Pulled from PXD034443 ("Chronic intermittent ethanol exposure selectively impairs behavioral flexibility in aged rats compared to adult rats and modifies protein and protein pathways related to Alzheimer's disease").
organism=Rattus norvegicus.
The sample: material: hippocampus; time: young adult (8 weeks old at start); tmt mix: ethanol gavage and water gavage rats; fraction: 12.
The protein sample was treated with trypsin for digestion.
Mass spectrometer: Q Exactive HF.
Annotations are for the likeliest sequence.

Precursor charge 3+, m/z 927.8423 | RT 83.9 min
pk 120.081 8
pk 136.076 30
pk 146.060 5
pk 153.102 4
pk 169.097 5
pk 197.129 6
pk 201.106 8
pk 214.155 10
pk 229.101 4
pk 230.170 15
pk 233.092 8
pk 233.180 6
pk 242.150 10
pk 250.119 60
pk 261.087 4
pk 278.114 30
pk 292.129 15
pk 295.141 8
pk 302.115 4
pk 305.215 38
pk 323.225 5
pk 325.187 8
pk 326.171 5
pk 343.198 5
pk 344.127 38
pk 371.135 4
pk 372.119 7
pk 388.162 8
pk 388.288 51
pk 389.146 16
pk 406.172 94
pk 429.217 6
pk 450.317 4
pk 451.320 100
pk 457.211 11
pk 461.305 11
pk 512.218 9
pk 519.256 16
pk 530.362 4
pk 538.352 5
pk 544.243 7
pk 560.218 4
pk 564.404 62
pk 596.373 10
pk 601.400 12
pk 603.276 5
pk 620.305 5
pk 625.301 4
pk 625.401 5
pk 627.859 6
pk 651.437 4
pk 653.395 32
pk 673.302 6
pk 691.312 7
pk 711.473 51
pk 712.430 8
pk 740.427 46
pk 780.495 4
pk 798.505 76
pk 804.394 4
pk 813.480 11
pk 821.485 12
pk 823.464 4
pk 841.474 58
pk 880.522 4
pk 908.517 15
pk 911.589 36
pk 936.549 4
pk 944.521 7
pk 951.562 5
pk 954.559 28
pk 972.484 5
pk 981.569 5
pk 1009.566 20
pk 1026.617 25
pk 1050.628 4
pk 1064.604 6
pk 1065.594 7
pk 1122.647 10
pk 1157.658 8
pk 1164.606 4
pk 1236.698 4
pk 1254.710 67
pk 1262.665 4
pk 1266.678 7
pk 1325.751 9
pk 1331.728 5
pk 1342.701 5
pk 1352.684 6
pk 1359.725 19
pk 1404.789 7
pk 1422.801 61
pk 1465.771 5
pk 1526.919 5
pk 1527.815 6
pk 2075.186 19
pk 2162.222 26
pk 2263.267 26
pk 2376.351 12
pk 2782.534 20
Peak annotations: 451.320 y1+ +K[TMTpro], 564.404 y2+ +I, 711.473 y3+ +F, 798.505 y4+ +S, 911.589 y5+ +L, 1026.617 y6+ +D, 1157.658 y7+ +M, 1254.710 y8+ +P, 627.859 y8++, 1325.751 y9+ +A, 1422.801 y10+ +P, 2075.186 y13+ +GYK[TMTpro], 2162.222 y14+ +S, 2263.267 y15+ +T, 2376.351 y16+ +L, 278.114 b2+ +NY, 406.172 b3+ +Q, 519.256 b4+ +L, 620.305 b5+ +T, 1359.725 b9+, 1527.815 b11+ +PA, 780.495 y4-H2O+, 1236.698 y8-H2O+, 1404.789 y10-H2O+, 261.087 b2-NH3+, 388.162 b3-H2O+, 389.146 b3-NH3+, 603.276 b5-NH3+, 1342.701 b9-NH3+, 250.119 a2+, 1331.728 a9+, 169.097 internal PA, 201.106 internal PM-CO, 214.155 internal QL-CO, 229.101 internal PM, 242.150 internal QL, 292.129 internal YQ, 325.187 internal QLT-H2O, 343.198 internal QLT, 344.127 internal PMD, 457.211 internal PMDL, 512.218 internal PAPMD, 530.362 internal K[TMTpro]P, 544.243 internal PMDLS, 596.373 internal YK[TMTpro], 601.400 internal K[TMTpro]PA, 625.301 internal PAPMDL, 653.395 internal GYK[TMTpro], 691.312 internal PMDLSF, 740.427 internal SGYK[TMTpro], 120.081 imm(F), 136.076 imm(Y), 305.215 cleaved tag
Suggested sequence: NYQLTSGYK[TMTpro]PAPMDLSFIK[TMTpro]
ID confidence: 99%
Alternatives: n/a
Modified residues: a TMTpro tag on K9 and a TMTpro tag on K19
Monoisotopic mass: 2780.5068 Da
Precursor error: -0.6 ppm
Bond coverage: 15 of 18
Source protein: Ryanodine receptor 2 (Ryr2, B0LPN4)
Protein positions: 962-980
Measured neutral mass: 2780.505 Da